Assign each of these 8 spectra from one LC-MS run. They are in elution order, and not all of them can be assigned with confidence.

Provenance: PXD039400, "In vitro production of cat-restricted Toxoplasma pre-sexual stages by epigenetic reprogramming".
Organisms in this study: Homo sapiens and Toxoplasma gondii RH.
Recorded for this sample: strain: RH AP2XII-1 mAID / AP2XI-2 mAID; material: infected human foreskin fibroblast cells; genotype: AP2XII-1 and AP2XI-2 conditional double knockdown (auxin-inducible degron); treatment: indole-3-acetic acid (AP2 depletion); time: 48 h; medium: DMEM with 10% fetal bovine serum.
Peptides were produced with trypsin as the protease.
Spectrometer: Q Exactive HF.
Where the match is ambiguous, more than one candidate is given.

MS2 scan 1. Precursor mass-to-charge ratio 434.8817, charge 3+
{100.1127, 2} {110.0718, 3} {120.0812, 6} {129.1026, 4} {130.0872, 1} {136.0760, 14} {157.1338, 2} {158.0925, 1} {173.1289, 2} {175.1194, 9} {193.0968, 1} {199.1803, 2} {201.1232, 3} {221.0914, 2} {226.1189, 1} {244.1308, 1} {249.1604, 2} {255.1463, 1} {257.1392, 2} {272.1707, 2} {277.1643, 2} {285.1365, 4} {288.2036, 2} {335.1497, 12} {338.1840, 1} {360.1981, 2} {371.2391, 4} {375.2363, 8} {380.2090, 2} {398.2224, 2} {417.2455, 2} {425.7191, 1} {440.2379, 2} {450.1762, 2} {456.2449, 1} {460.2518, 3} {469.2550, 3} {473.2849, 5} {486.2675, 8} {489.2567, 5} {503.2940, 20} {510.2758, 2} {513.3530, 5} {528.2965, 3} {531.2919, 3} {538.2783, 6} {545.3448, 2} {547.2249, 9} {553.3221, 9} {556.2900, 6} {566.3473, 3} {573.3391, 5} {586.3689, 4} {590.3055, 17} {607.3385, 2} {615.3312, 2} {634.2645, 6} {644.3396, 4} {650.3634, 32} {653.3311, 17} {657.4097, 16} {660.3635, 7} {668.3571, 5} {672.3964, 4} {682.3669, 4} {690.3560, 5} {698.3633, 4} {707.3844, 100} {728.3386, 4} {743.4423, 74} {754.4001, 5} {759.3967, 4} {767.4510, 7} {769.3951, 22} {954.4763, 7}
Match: HFLASISPDC[Carbamidomethyl]R
Posterior probability: 0.90
Calculated monoisotopic mass: 1301.6187 Da | Error: +3.5 ppm | Explained intensity: 14% | Bonds covered: 9 of 10 | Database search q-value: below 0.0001 | Order not fixed by the main ion series: H1-F2
Fragment assignments: 175.1194 [y1], 335.1497 [y2], 450.1762 [y3], 547.2249 [y4], 634.2645 [y5], 285.1365 [b2], 398.2224 [b3], 469.2550 [b4], 556.2900 [b5], 158.0925 [y1-NH3], 380.2090 [b3-H2O], 538.2783 [b5-H2O], 257.1392 [a2], 528.2965 [a5], 110.0718 [immonium H], 120.0812 [immonium F]
Probable co-eluting peptide: YGFQSLR, 2+, precursor 435.73. Ions: 221.0914 [b2], 288.2036 [y2], 375.2363 [y3], 503.2940 [y4], 650.3634 [y5], 707.3844 [y6]

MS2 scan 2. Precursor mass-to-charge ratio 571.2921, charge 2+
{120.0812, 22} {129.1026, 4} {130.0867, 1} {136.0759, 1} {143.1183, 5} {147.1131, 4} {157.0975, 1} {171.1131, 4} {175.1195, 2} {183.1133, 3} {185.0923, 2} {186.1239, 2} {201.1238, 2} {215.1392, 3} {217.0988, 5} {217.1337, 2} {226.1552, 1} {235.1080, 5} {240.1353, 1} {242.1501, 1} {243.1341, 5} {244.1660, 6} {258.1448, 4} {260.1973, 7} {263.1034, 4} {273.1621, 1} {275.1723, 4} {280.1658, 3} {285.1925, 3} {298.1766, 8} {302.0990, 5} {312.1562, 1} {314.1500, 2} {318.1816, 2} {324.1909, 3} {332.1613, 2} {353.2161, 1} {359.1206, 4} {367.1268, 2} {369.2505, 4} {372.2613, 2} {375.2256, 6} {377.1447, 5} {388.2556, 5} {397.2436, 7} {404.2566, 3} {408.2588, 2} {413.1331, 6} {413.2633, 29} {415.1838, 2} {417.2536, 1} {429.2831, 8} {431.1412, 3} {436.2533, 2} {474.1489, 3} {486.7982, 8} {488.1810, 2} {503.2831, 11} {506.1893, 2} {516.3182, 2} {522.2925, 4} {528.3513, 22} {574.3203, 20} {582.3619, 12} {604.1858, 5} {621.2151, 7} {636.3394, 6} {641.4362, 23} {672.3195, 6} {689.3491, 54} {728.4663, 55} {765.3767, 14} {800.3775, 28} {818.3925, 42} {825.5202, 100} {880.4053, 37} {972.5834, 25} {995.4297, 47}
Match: [Gln->pyro-Glu]-QVLEDADLQK
Posterior probability: 0.99
Calculated monoisotopic mass: 1140.5663 Da | Error: +3.0 ppm | Explained intensity: 26% | Bonds covered: 7 of 9 | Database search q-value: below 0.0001 | Order not fixed by the main ion series: Q1-L3
Fragment assignments: 147.1131 [y1], 275.1723 [y2], 388.2556 [y3], 503.2831 [y4], 574.3203 [y5], 689.3491 [y6], 818.3925 [y7], 324.1909 [b3], 129.1026 [y1-H2O], 130.0867 [y1-NH3], 258.1448 [y2-NH3], 672.3195 [y6-NH3], 800.3775 [y7-H2O], 183.1133 [a2], 302.0990 [int(DAD)], 415.1838 [int(DADL)], 431.1412 [int(EDAD)]
Probable co-eluting peptide: AVFPSIVGKPK, 2+, precursor 571.85. Ions: 171.1131 [b2], 244.1660 [y2], 318.1816 [b3], 372.2613 [y3], 429.2831 [y4], 528.3513 [y5], 641.4362 [y6], 728.4663 [y7], 825.5202 [y8], 972.5834 [y9]

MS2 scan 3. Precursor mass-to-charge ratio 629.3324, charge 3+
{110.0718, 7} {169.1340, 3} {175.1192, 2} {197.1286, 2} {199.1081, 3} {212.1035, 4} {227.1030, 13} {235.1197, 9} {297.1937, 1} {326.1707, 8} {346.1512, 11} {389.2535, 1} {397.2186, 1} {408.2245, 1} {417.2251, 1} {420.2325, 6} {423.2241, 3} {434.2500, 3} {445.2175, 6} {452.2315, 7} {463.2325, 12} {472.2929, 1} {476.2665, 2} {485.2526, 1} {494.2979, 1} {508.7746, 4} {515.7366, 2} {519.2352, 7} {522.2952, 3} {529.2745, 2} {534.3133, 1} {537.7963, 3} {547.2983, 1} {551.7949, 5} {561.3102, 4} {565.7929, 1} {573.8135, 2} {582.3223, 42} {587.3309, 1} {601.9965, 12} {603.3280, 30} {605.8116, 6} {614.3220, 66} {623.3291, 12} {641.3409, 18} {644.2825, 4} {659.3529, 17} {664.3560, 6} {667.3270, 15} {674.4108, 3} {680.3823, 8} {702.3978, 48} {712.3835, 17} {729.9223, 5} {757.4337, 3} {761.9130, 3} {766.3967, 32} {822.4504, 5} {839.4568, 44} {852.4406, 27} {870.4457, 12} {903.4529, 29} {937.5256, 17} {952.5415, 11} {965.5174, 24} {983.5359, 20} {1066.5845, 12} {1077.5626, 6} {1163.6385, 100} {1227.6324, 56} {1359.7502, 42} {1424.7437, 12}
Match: HPEVPVPNLHVMM[Oxidation]TLR
Posterior probability: 0.55
Competing matches: HPEVPVPNLHVM[Oxidation]MTLR, probability 0.40
Too few site-determining ions to place the modification firmly.
Fragment assignments (top candidate): 175.1192 [y1], 389.2535 [y3], 667.3270 [y5], 766.3967 [y6], 903.4529 [y7], 452.2315 [y7 2+], 508.7746 [y8 2+], 565.7929 [y9 2+], 1227.6324 [y10], 614.3220 [y10 2+], 712.3835 [y12 2+], 761.9130 [y13 2+], 235.1197 [b2], 463.2325 [b4], 659.3529 [b6], 870.4457 [b8], 983.5359 [b9], 603.3280 [y5-CH4SO], 702.3978 [y6-CH4SO], 839.4568 [y7-CH4SO], 420.2325 [y7-CH4SO 2+], 952.5415 [y8-CH4SO], 1066.5845 [y9-CH4SO], 1163.6385 [y10-CH4SO], 582.3223 [y10-CH4SO 2+], 605.8116 [y10-NH3 2+], 680.3823 [y12-CH4SO 2+], 729.9223 [y13-CH4SO 2+], 346.1512 [b3-H2O], 445.2175 [b4-H2O], 641.3409 [b6-H2O], 852.4406 [b8-H2O], 965.5174 [b9-H2O], 551.7949 [b10-H2O 2+], 623.3291 [precursor-H2O 3+], 169.1340 [int(VP-CO)], 197.1286 [int(VP)], 199.1081 [int(PE-CO)], 212.1035 [int(PN)], 227.1030 [int(PE)], 326.1707 [int(PEV)], 408.2245 [int(PVPN)], 423.2241 [int(PEVP)], 522.2952 [int(PEVPV)], 110.0718 [immonium H]

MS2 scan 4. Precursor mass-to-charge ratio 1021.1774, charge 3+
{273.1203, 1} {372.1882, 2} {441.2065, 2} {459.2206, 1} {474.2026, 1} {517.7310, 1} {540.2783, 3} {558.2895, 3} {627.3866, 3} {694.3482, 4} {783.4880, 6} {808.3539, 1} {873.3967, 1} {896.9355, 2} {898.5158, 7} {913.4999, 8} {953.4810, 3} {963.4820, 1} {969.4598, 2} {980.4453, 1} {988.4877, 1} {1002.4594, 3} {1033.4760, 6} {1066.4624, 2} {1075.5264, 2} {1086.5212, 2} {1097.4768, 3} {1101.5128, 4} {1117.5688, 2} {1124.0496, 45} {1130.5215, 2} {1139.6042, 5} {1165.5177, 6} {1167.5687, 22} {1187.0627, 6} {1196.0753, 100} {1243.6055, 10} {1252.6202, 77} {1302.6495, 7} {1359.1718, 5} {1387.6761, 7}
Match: SVSANVIGSPSSALFAADEASSDDRPLLER
Posterior probability: 0.90
Calculated monoisotopic mass: 3060.5000 Da | Error: +3.4 ppm | Explained intensity: 83% | Bonds covered: 12 of 29 | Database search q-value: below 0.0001 | Order not fixed by the main ion series: S1-A4, A13-D18, E19-D23, P26-R30
Fragment assignments: 627.3866 [y5], 783.4880 [y6], 898.5158 [y7], 1387.6761 [y12], 694.3482 [y12 2+], 988.4877 [y18 2+], 1075.5264 [y20 2+], 1124.0496 [y21 2+], 1167.5687 [y22 2+], 1196.0753 [y23 2+], 1252.6202 [y24 2+], 1359.1718 [y26 2+], 459.2206 [b5], 558.2895 [b6], 1187.0627 [y23-H2O 2+], 1243.6055 [y24-H2O 2+], 441.2065 [b5-H2O], 540.2783 [b6-H2O], 273.1203 [int(SAN)], 372.1882 [int(VSAN)]

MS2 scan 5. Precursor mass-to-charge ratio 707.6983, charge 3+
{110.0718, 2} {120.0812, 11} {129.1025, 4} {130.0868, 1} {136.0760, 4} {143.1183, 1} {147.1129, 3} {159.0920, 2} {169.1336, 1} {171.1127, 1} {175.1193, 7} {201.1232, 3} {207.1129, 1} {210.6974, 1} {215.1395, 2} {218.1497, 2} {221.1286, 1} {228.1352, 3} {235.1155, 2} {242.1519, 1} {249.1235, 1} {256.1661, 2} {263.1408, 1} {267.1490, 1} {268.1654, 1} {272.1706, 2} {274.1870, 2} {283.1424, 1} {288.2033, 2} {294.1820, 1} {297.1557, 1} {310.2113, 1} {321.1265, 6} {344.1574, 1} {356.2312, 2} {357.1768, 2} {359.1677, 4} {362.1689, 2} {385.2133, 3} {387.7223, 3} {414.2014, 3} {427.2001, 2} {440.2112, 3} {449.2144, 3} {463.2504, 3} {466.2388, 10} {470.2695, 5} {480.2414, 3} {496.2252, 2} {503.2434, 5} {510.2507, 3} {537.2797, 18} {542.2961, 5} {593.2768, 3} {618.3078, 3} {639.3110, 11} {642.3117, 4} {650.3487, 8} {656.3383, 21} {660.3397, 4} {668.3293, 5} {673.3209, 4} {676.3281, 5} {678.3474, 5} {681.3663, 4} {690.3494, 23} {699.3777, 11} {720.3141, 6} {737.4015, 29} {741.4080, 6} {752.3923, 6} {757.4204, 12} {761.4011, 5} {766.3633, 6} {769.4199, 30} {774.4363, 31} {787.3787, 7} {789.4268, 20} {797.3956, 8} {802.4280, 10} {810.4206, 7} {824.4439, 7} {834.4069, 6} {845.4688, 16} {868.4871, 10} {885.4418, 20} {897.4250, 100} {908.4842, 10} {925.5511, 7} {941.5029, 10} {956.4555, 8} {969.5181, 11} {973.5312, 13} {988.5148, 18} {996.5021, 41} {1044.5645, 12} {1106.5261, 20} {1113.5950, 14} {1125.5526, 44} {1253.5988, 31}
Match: NKLDANIVQEVC[Carbamidomethyl]SLAYQR
Posterior probability: 0.99
Calculated monoisotopic mass: 2120.0684 Da | Error: +2.2 ppm | Explained intensity: 47% | Bonds covered: 12 of 17 | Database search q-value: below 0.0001 | Order not fixed by the main ion series: N1-L3, D4-A5, S13-L14, Y16-Q17
Fragment assignments: 175.1193 [y1], 466.2388 [y3], 537.2797 [y4], 737.4015 [y6], 897.4250 [y7], 449.2144 [y7 2+], 996.5021 [y8], 1125.5526 [y9], 1253.5988 [y10], 356.2312 [b3], 542.2961 [b5], 656.3383 [b6], 769.4199 [b7], 385.2133 [b7 2+], 868.4871 [b8], 440.2112 [y7-H2O 2+], 618.3078 [y10-H2O 2+], 668.3293 [y11-NH3 2+], 263.1408 [b5-NH3 2+], 639.3110 [b6-NH3], 752.3923 [b7-NH3], 201.1232 [int(SL)], 228.1352 [int(NI)], 357.1768 [int(VQE)], 414.2014 [int(LDAN)], 136.0760 [immonium Y]

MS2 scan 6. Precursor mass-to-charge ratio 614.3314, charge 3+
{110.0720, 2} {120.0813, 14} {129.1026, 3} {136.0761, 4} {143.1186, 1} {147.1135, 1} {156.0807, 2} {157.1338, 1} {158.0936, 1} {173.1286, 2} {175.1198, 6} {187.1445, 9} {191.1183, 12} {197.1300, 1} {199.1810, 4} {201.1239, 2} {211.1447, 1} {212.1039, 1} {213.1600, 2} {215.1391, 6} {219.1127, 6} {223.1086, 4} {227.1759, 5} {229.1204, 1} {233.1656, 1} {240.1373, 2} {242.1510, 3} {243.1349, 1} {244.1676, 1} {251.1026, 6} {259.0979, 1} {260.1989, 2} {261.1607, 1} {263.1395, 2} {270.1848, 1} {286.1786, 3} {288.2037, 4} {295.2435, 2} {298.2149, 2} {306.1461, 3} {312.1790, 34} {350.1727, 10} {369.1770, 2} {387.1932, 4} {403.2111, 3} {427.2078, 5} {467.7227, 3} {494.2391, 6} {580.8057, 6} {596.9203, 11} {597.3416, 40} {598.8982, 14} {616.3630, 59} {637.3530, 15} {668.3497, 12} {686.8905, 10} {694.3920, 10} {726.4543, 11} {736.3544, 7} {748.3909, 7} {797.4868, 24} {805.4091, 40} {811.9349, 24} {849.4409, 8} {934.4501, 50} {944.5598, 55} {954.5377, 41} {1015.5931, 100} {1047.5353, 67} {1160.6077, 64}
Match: AFSYVLLLEHQIDHR
Posterior probability: 0.99
Calculated monoisotopic mass: 1839.9632 Da | Error: +5.0 ppm | Explained intensity: 50% | Bonds covered: 12 of 14 | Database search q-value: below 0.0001 | Order not fixed by the main ion series: A1-F2, Q11-I12
Fragment assignments: 175.1198 [y1], 312.1790 [y2], 427.2078 [y3], 668.3497 [y5], 805.4091 [y6], 403.2111 [y6 2+], 934.4501 [y7], 467.7227 [y7 2+], 1047.5353 [y8], 1160.6077 [y9], 580.8057 [y9 2+], 637.3530 [y10 2+], 686.8905 [y11 2+], 811.9349 [y13 2+], 219.1127 [b2], 306.1461 [b3], 158.0936 [y1-NH3], 191.1183 [a2], 199.1810 [int(LL-CO)], 201.1239 [int(ID-CO)], 213.1600 [int(VL)], 215.1391 [int(LE-CO)], 223.1086 [int(SY-CO)], 227.1759 [int(LL)], 229.1204 [int(ID)], 242.1510 [int(QI)], 243.1349 [int(LE)], 251.1026 [int(SY)], 263.1395 [int(YV)], 350.1727 [int(SYV)], 494.2391 [int(HQID)], 110.0720 [immonium H], 120.0813 [immonium F], 136.0761 [immonium Y]

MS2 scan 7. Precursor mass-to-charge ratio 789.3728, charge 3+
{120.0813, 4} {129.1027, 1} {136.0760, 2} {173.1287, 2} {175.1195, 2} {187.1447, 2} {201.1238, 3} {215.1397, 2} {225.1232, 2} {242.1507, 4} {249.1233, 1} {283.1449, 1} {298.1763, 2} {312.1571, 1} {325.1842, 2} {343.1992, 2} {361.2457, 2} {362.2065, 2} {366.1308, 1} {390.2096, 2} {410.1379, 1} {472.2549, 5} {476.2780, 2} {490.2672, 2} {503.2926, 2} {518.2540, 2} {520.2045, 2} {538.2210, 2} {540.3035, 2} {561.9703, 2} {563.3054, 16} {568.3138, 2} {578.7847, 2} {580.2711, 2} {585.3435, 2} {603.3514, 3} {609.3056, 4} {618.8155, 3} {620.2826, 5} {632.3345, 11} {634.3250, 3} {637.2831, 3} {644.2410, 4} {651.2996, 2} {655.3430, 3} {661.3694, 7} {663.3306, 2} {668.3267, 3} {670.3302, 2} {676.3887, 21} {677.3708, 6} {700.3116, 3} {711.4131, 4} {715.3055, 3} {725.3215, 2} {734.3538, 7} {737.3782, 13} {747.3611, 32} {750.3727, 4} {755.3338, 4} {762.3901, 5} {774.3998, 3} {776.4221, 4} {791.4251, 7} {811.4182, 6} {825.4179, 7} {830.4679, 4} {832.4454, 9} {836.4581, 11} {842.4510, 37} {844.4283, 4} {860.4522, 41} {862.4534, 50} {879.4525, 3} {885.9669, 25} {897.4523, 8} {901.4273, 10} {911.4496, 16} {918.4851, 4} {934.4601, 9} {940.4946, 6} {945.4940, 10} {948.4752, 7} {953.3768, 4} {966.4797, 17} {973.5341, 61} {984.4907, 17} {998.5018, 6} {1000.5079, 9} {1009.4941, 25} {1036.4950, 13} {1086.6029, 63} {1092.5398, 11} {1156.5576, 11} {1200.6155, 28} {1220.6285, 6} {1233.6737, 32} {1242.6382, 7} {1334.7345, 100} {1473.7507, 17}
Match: VTASDYLTTEEFM[Oxidation]DAISDTLK
Posterior probability: 0.98
Calculated monoisotopic mass: 2365.0883 Da | Error: +3.5 ppm | Explained intensity: 17% | Bonds covered: 10 of 20 | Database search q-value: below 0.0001 | Order not fixed by the main ion series: V1-T2, A3-Y6, T8-E11, D14-A15, T19-K21
Fragment assignments: 361.2457 [y3], 476.2780 [y4], 563.3054 [y5], 676.3887 [y6], 862.4534 [y8], 1009.4941 [y9], 1156.5576 [y10], 578.7847 [y10 2+], 201.1238 [b2], 637.2831 [b6], 750.3727 [b7], 129.1027 [y1-H2O], 945.4940 [y9-CH4SO], 934.4601 [b9-H2O], 173.1287 [a2], 120.0813 [immonium F], 136.0760 [immonium Y]

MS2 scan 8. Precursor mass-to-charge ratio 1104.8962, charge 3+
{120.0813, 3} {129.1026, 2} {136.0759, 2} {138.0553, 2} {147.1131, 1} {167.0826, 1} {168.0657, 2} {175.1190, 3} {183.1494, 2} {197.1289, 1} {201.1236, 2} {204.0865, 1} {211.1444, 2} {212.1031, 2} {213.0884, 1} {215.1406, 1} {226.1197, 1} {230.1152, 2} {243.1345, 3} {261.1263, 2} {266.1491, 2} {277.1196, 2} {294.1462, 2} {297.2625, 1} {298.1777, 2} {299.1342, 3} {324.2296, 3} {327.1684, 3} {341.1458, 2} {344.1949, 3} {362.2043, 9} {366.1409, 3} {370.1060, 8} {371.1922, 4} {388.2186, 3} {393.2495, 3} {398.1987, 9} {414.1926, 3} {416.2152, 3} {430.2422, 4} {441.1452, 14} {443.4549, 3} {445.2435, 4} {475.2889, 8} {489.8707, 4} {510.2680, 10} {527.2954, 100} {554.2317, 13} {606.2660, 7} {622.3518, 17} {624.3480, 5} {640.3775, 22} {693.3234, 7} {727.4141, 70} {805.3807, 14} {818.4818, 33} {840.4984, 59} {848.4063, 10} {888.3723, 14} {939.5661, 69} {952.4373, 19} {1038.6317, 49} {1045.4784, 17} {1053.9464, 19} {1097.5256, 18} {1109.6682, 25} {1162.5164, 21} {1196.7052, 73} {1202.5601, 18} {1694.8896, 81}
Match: ETQTEGENPHADAPSAASPLLSAVVLSLPPASR
Posterior probability: 0.90
Calculated monoisotopic mass: 3311.6634 Da | Error: +1.0 ppm | Explained intensity: 56% | Bonds covered: 10 of 32 | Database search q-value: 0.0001 | Order not fixed by the main ion series: E1-L21, P30-S32
Fragment assignments: 175.1190 [y1], 430.2422 [y4], 527.2954 [y5], 640.3775 [y6], 727.4141 [y7], 840.4984 [y8], 939.5661 [y9], 1038.6317 [y10], 1109.6682 [y11], 1196.7052 [y12], 510.2680 [y5-NH3], 213.0884 [b2-H2O], 341.1458 [b3-H2O], 888.3723 [b18-H2O 2+], 183.1494 [int(PL-CO)], 201.1236 [int(LS)], 211.1444 [int(PL)], 212.1031 [int(NP)], 230.1152 [int(TQ)], 266.1491 [int(PPA)], 298.1777 [int(SPL)], 324.2296 [int(PLL)], 327.1684 [int(APSA)]